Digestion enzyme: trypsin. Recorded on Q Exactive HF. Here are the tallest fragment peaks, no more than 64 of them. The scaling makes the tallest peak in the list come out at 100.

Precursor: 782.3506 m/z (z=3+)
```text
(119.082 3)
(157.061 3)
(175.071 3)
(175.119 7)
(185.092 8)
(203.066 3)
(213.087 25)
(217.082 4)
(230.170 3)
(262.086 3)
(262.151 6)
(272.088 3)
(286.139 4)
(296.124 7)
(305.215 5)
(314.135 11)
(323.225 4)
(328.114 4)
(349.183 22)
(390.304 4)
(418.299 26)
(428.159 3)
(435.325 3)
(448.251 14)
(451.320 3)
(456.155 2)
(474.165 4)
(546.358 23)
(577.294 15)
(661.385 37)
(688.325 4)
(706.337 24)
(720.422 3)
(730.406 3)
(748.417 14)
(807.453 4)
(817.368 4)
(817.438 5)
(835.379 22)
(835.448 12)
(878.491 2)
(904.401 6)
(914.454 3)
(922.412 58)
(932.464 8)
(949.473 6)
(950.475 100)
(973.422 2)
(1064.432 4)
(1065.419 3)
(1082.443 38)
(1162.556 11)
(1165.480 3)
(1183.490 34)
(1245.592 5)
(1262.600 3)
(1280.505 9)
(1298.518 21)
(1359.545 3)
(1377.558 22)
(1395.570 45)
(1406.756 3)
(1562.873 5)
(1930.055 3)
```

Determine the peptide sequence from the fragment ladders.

The neutral mass is 2344.030 Da for the 3+ precursor at m/z 782.3506.

We read the y series from the C-terminus, starting from water plus a proton (19.018):
y1 175.119: +156.101 = R
y2 262.151: +87.032 = S
y3 349.183: +87.032 = S
y4 448.251: +99.068 = V
y5 577.294: +129.043 = E
y6 706.337: +129.043 = E
y7 835.379: +129.042 = E
y8 922.412: +87.033 = S
y9 1082.443: +160.031 = C(+57.02)
y10 1183.490: +101.047 = T
y11 1298.518: +115.028 = D
y12 1395.570: +97.052 = P
What is left from the last y ion to MH+: 949.47 = a gap that this step does not resolve

For the b series, read from the N-terminus and start from a proton (1.007):
b1 418.299: +417.292 = L/I with the terminal +304.21
b2 546.358: +128.059 = Q
b3 661.385: +115.027 = D
b4 748.417: +87.032 = S
b5 835.448: +87.031 = S
b6 950.475: +115.027 = D
b8 1162.556: +212.081 = tentatively D + P, order unknown

(+304.21)-LQDSSDPDTC(+57.02)SEEEVSSR, calculated mass 2344.030 Da, is the peptide that was matched. These steps cannot tell L from I.

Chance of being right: 99%
Peak assignments: 950.475 [b6] | 922.412 [y8] | 1395.570 [y12] | 1082.443 [y9] | 661.385 [b3] | 1183.490 [y10] | 418.299 [b1] | 213.087 [int(DP)] | 706.337 [y6] | 546.358 [b2] | 1377.558 [y12-H2O] | 349.183 [y3] | 835.379 [y7] | 1298.518 [y11] | 577.294 [y5] | 448.251 [y4] | 748.417 [b4] | 835.448 [b5] | 314.135 [int(PDT)] | 1162.556 [b8] | 1280.505 [y11-H2O] | 932.464 [b6-H2O] | 185.092 [int(DP-CO)] | 175.119 [y1] | 296.124 [int(PDT-H2O)] | 904.401 [y8-H2O] | 262.151 [y2] | 817.438 [b5-H2O] | 305.215 [tag ion] | 1245.592 [b9-H2O] | 817.368 [y7-H2O] | 390.304 [a1] | 1064.432 [y9-H2O] | 217.082 [int(DT)] | 474.165 [int(PDTC(+57.02))] | 807.453 [a5] | 688.325 [y6-H2O] | 328.114 [int(DPD)] | 730.406 [b4-H2O] | 175.071 [int(SS)] | 1165.480 [y10-H2O] | 203.066 [int(DS)] | 157.061 [int(SS-H2O)] | 1065.419 [y9-NH3] | 720.422 [a4] | 262.086 [int(TC(+57.02))]